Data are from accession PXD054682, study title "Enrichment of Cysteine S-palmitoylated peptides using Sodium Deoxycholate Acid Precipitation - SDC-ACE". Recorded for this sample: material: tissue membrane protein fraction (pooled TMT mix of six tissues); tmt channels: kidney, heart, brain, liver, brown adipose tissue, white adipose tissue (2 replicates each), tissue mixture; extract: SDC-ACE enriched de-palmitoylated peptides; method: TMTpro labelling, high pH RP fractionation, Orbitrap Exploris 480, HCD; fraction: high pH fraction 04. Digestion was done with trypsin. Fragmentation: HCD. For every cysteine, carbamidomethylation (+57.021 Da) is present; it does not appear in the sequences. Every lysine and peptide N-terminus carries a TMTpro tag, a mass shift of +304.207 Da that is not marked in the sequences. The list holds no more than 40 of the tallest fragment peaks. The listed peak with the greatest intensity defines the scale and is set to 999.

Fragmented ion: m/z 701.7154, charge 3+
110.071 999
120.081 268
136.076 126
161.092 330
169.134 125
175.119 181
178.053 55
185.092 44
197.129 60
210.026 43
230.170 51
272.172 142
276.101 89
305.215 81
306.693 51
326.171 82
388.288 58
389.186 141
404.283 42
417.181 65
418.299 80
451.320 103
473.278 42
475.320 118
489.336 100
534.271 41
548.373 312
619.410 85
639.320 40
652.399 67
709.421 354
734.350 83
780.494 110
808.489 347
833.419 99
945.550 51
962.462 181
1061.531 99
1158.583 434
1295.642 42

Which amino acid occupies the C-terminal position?
Arginine [R].

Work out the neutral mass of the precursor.
First m/z − 1.00728, then × 3: 2102.124 Da.

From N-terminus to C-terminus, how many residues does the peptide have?
Number of residues: 16.

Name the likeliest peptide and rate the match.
{"LAYGVHPVEVAEEVMR": "confident"}

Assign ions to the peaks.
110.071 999 imm(H)
120.081 268 none
136.076 126 imm(Y)
161.092 330 none
169.134 125 internal PV-CO
175.119 181 y1
178.053 55 none
185.092 44 none
197.129 60 internal PV
210.026 43 none
230.170 51 none
272.172 142 none
276.101 89 none
305.215 81 intact tag
306.693 51 none
326.171 82 internal PVE
388.288 58 none
389.186 141 none
404.283 42 none
417.181 65 none
418.299 80 b1
451.320 103 none
473.278 42 b6 2+
475.320 118 none
489.336 100 b2
534.271 41 y4
548.373 312 none
619.410 85 none
639.320 40 y11-H2O 2+
652.399 67 b3
709.421 354 b4
734.350 83 y6
780.494 110 a5
808.489 347 b5
833.419 99 y7
945.550 51 b6
962.462 181 y8
1061.531 99 y9
1158.583 434 y10
1295.642 42 y11

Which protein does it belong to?
Dehydrogenase/reductase SDR family member 7C (Dhrs7c, Q8CHS7, Mus musculus), residues 248 to 263.